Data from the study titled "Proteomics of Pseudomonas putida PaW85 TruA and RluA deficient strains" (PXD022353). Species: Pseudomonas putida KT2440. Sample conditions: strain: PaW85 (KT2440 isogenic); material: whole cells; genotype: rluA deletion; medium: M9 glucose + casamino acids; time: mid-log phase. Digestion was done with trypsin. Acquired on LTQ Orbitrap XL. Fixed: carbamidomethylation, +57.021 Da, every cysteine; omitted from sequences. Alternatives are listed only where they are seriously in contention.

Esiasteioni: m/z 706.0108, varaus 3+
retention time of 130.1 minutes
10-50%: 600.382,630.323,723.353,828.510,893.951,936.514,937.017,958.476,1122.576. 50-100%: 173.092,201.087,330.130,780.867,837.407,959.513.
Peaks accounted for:
  959.513 y8
  1122.576 y9 +Y
  630.323 y10^2 +H
  723.353 y12^2 +AD
  780.867 y13^2 +D
  837.407 y14^2 +L
  893.951 y15^2 +I
  958.476 y16^2 +E
  201.087 b2 +AE
  330.130 b3 +E
  173.092 a2
Interpretation: AEEILDADHYGLEEVKER
Confidence in the match: very likely
PTMs: none
Matched intensity: 86%
Source protein: Lon protease (lon-II, Q88KI8)
Position in protein: 312-329
Taxon: Pseudomonas putida
Neutral mass: 2115.011 Da